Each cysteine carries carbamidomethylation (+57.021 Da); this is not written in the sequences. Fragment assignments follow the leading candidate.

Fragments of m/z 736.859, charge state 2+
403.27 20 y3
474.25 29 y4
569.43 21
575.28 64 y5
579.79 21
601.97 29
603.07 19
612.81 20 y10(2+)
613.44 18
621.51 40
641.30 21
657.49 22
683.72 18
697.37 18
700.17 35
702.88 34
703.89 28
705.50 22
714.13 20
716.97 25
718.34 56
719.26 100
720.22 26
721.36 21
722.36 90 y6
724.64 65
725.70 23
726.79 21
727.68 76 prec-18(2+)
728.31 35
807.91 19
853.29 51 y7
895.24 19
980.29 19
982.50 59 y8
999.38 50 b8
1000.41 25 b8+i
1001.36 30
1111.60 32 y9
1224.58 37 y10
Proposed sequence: FTLEEMFTALDR
Conf.: very high
Lower-ranked matches: none close
PTMs: none
Theoretical neutral mass: 1471.7017 Da

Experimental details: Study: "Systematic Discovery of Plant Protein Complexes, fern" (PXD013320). The biological material was derived from Ceratopteris richardii. The proteins were cleaved with trypsin. Instrument | Orbitrap Fusion. Fragment tolerance: 0.5 m/z.